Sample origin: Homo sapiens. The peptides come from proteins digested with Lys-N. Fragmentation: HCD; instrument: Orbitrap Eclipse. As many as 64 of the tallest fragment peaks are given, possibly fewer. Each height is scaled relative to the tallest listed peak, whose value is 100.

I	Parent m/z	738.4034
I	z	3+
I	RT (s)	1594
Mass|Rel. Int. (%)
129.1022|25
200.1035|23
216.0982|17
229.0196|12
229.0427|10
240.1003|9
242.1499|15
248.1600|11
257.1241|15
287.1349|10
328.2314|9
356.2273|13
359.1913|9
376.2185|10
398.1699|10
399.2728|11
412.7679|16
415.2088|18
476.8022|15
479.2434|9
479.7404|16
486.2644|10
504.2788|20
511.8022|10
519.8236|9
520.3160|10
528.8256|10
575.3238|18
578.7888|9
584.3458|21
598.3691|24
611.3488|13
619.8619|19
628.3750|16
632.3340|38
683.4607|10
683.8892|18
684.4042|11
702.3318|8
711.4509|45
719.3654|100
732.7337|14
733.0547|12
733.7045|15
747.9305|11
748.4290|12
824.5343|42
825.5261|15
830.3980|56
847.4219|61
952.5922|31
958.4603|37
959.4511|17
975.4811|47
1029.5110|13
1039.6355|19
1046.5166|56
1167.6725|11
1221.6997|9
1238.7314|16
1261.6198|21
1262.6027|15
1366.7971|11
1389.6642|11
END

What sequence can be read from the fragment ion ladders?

The precursor ion at m/z 738.4034 carries charge 3+, so its neutral mass is 2212.188 Da.

Reading the y ions from the C-terminus, with water plus a proton (19.018) as the start:
y2 248.1600: +229.1422 = maybe K + T; order not shown
y3 376.2185: +128.0585 = Q
y4 504.2788: +128.0603 = Q
y5 575.3238: +71.0450 = A
y6 632.3340: +57.0102 = G
y7 719.3654: +87.0314 = S
y8 847.4219: +128.0565 = Q
y9 975.4811: +128.0592 = Q
y10 1046.5166: +71.0355 = A
y12 1261.6198: +215.1032 = maybe N + T, or Q + S; order not shown
y13 1389.6642: +128.0444 = Q
Going from the last y ion to the whole peptide (MH+): 823.53 = a stretch of undetermined residues

b fragments, read from the N-terminus, starting with one proton (1.007):
b(n) 328.2314: +327.2241 = a stretch of undetermined residues
b(n) 399.2728: +71.0414 = A
b(n) 598.3691: +199.0963 = maybe A + Q; order not shown
b(n) 711.4509: +113.0818 = L/I
b(n) 824.5343: +113.0834 = L/I
b(n) 952.5922: +128.0579 = Q
b(n) 1039.6355: +87.0433 = S
b(n) 1238.7314: +199.0959 = maybe A + Q; order not shown
b(n) 1366.7971: +128.0657 = Q

Between the cleavages of b 1039.6355 and y 1046.5166, by the precursor mass: 128.05 = Q

Sequence with mass gaps: <327.2241>A<199.0963>LLQSQAQQSGAQQ<229.1422>. Mass does not tell L from I, so L stands for either.

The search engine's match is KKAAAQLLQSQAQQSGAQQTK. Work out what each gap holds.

The gap of 327.2241 is KKA, calculated 327.227.
The gap of 199.0963 is AQ, calculated 199.096.
The gap of 229.1422 is TK, calculated 229.143.
Whole peptide: calculated 2212.192 Da, measured 2212.188.

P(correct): 99%
Peaks accounted for:
719.37	y7
847.42	y8
1046.52	y10
830.40	y8-NH3
975.48	y9
711.45	b7
824.53	b8
632.33	y6
958.46	y9-NH3
952.59	b9
129.10	b2^2
598.37	b6
200.10	int AQ
1261.62	y12
584.35	b11^2
504.28	y4
619.86	b12^2
1039.64	b10
415.21	y8-H2O^2
575.32	y5
683.89	b13^2
216.10	int QS
1238.73	b12
479.74	y9-NH3^2
412.77	b8^2
242.15	int QL
257.12	int QQ
476.80	b9^2
732.73	parent-NH3^3
611.35	b12-NH3^2
356.23	b7^2
1029.51	y10-NH3
748.43	b14^2 M+1
1167.67	b11
1366.80	b13
1389.66	y13
747.93	b14^2
399.27	b4
248.16	y2
520.32	b10^2
376.22	y3
511.80	b10-NH3^2
287.13	int SQA
486.26	y4-H2O
359.19	y3-NH3
1221.70	b12-NH3
479.24	y9-H2O^2
328.23	b3
578.79	y11-H2O^2
702.33	y7-NH3